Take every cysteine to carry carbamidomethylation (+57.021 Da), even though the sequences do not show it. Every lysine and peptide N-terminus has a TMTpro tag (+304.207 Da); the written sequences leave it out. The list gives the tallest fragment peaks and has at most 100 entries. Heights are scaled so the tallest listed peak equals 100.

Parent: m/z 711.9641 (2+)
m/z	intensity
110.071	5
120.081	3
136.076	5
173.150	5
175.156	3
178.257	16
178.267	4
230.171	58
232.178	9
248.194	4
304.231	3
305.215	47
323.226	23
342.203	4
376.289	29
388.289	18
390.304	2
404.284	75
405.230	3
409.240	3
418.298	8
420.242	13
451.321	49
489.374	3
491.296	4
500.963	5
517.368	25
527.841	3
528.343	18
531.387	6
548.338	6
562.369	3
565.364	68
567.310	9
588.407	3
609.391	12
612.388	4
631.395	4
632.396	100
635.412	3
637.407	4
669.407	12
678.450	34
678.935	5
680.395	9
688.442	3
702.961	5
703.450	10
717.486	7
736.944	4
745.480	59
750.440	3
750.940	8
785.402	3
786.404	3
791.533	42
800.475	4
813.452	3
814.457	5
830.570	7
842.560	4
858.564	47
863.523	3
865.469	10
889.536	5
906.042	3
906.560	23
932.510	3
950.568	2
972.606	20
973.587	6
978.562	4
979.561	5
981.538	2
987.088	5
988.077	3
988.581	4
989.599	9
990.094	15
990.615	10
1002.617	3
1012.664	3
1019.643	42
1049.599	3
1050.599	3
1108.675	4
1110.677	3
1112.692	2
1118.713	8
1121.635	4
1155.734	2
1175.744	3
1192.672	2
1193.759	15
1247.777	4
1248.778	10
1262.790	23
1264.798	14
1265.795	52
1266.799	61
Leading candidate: VLDLINK [confident]
Molecular formula: C53[13C]14H117N11[15N]4O17
Error: +2.4 ppm
Explained intensity: 53%
Bond coverage: 6 of 6
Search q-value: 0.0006
Neutral mass: 1421.914 Da
Residues the ladder does not order: none
Interpreted peaks: 632.40 is b3, 404.28 is b1, 565.36 is y2, 745.48 is b4, 451.32 is y1, 305.22 is whole tag, 858.56 is b5, 791.53 is y4, 1019.64 is y6, 678.45 is y3, 376.29 is a1, 517.37 is b2, 906.56 is y5, 972.61 is b6, 703.45 is parent-NH3²⁺, 717.49 is a4, 830.57 is a5, 548.34 is y2-NH3, 702.96 is parent-H2O²⁺, 889.54 is y5-NH3, 342.20 is internal-LDL, 1002.62 is y6-NH3, 489.37 is a2

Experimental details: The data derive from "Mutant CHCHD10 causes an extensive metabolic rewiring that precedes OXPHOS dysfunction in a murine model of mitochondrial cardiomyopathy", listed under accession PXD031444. The sample was sourced from Mus musculus. Sample conditions: material: heart. Proteins were digested with trypsin. Data were collected with HCD fragmentation on Orbitrap Fusion Lumos.